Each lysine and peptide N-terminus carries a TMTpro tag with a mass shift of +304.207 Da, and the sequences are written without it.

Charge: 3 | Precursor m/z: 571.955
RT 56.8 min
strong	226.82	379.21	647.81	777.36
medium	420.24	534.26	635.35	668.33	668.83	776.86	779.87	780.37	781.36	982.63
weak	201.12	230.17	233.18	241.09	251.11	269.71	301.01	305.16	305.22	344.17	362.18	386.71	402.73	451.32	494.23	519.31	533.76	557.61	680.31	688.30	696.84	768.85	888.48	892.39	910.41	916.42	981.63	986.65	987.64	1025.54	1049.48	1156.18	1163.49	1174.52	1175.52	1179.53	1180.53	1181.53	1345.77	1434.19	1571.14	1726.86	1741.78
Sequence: DVERETWDGFR
ID confidence: near certain
Molecular formula: C69[13C]7H113N19[15N]2O24
Calculated monoisotopic mass: 1712.8443 Da
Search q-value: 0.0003
Protein's organism: Bdellovibrio bacteriovorus
Precursor neutral mass: 1712.843 Da
Explained peaks:
ion	m/z
y3	379.21
y4	494.23
y5	680.31
y6	781.36
y7	910.41
y8²⁺	533.76
y10²⁺	647.81
b1	420.24
b2	519.31
b4²⁺	402.73
b8²⁺	668.33
b9²⁺	696.84
y2-NH3	305.16
y3-NH3	362.18
y7-H2O	892.39
y8-NH3	1049.48
cleaved tag	305.22
b8²⁺ isotope	668.83

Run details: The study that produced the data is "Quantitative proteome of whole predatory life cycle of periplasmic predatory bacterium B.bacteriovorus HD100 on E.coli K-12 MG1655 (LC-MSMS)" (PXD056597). The specimen is from Bdellovibrio bacteriovorus HD100. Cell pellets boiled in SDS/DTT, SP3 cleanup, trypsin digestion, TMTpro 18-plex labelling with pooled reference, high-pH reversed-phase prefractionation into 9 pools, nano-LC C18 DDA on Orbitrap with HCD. Sample conditions: strain: HD100 and K-12 MG1655; material: cell pellet; genotype: wild type; medium: Ca/HEPES buffer. enzyme=trypsin. What were the spectra measured on? Orbitrap Fusion Lumos.